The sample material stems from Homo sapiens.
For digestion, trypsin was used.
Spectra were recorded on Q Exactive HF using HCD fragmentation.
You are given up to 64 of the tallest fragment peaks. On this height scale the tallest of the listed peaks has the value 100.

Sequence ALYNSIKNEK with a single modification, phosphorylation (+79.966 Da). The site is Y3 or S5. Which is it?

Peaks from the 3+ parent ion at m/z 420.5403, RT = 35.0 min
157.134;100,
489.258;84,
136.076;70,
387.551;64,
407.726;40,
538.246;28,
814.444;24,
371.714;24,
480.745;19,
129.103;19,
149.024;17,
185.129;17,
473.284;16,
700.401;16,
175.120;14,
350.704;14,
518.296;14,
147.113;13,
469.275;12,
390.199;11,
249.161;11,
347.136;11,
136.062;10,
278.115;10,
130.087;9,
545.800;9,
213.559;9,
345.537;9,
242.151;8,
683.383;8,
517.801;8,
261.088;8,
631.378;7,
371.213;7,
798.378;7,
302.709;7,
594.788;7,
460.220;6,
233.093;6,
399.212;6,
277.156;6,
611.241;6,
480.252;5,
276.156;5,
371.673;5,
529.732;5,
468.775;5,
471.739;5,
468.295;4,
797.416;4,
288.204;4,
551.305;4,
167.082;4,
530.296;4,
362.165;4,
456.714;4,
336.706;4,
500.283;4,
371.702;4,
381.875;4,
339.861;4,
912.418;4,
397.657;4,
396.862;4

Localization to S5 is in line with y7^2 at 456.714, y6 at 798.378 and y7 at 912.418; localization to Y3 is not. S5 carries the modification: ALYNS(+79.97)IKNEK.

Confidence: near certain
Annotated peaks:
129.103,y1-H2O
130.087,y1-NH3
136.076,Imm-Y
147.113,y1
157.134,a2
185.129,b2
249.161,int. LY-CO
276.156,y2
277.156,int. LY
278.115,int. YN
350.704,y6-H3PO4^2
390.199,y3
396.862,y9^3
407.726,y7-H3PO4^2
456.714,y7^2
489.258,y8-H3PO4^2
500.283,y4-H2O
518.296,y4
529.732,y8-NH3^2
538.246,y8^2
545.800,y9-H3PO4^2
594.788,y9^2
631.378,y5
700.401,y6-H3PO4
798.378,y6
814.444,y7-H3PO4
912.418,y7